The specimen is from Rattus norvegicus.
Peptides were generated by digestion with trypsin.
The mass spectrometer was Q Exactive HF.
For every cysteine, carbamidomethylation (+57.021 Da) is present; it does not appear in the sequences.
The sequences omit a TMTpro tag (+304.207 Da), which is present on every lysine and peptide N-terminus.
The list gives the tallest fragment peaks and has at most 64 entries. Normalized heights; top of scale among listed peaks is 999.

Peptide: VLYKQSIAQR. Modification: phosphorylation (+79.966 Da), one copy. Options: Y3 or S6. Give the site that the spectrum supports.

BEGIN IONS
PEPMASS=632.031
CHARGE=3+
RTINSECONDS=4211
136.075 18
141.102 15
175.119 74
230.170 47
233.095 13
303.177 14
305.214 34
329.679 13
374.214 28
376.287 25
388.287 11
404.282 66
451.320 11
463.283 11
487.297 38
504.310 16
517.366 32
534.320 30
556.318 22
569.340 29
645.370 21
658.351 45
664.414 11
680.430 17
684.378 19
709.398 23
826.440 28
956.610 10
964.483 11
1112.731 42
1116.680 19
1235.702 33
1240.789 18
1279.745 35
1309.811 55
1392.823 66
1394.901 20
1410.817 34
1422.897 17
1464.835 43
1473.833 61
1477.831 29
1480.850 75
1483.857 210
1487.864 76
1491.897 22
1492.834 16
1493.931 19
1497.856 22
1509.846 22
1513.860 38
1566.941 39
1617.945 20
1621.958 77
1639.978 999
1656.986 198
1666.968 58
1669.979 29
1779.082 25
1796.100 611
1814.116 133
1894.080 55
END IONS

The modification resides on S6; written in full, VLYKQS[+79.9663]IAQR. Checked against b3+ at 680.430, b4+ at 1112.731 and b5+ at 1240.789: S6 fits, no fit for Y3.

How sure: 99%
Fragment matches: 175.119 (y1+); 1392.823 (y9-H3PO4+); 404.282 (b1+); 1309.811 (b6-H3PO4+); 1894.080 (parent+); 1112.731 (b4+); 487.297 (y4+); 1279.745 (y8-H3PO4+); 305.214 (whole tag); 517.366 (b2+); 374.214 (y3+); 376.287 (a1+); 556.318 (y5-H3PO4+); 1116.680 (y7-H3PO4+); 684.378 (y6-H3PO4+); 1493.931 (b8-H3PO4+); 1240.789 (b5+); 136.075 (Y immonium); 680.430 (b3+); 1422.897 (b7-H3PO4+); 303.177 (y2+)